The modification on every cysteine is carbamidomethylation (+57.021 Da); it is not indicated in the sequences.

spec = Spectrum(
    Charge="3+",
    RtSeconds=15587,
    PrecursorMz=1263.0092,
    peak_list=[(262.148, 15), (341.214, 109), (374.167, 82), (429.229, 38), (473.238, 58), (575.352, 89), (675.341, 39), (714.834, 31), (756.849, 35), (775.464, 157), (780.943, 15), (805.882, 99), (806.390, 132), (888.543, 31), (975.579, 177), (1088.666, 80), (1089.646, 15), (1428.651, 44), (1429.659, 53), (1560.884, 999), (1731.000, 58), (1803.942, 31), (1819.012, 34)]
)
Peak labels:
  262.148 y_2
  575.352 y_5
  775.464 y_7
  888.543 y_8
  975.579 y_9
  1088.666 y_10
  1560.884 y_14
  780.943 y_14(2+)
  1731.000 y_16
  341.214 b_3
  675.341 b_6
  1428.651 b_13
  374.167 internal PFE
  429.229 internal TVLD
  473.238 internal PFEV
  1429.659 b_13 M+1
First choice: NLIGYNPEENANVTVLDLSGIPFEVLSITVSLISR
Probability correct: 90%
Also possible: none found
Mods: none
Theoretical neutral mass: 3786.0091 Da
Explained intensity: 84%
Protein: Helicase HerA central domain-containing protein (PP_4448, Q88EL4)
Location: 378-412
Organism: Pseudomonas putida
Measured neutral mass: 3786.006 Da
Order not fixed by the main ion series: N1-I3, G4-N6, P7-V13, T14-S19, G20-I21, P22-V25, T29-V30, S31-I33, S34-R35

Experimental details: Sample species: Pseudomonas putida KT2440. The sample: strain: PaW85 (KT2440 isogenic); material: whole cells; genotype: truA deletion; medium: M9 glucose + casamino acids; time: mid-log phase. enzyme=trypsin. These spectra were measured on LTQ Orbitrap XL.